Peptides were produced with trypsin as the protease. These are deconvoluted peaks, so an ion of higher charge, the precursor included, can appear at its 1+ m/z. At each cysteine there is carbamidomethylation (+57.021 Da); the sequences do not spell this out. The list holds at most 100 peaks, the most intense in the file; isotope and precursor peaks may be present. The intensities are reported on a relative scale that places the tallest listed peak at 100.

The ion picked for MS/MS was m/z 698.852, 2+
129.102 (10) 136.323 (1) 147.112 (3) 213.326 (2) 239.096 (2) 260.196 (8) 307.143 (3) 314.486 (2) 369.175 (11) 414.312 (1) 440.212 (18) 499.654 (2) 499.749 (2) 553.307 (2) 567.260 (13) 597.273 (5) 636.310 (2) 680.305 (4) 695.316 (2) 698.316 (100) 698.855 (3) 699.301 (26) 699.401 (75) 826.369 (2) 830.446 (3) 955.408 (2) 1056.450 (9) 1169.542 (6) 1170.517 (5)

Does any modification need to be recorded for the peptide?
The answer is no.

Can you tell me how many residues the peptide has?
12 residues in total.

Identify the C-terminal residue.
K (lysine).

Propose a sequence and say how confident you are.
KVITEMGAPYCK
Probability: 99%

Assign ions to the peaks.
129.10 [y1-H2O], 147.11 [y1], 307.14 [y2], 567.26 [y4], 695.32 [y6], 698.86 [precursor++], 826.37 [y7], 830.45 [b8], 955.41 [y8], 1056.45 [y9], 1169.54 [y10]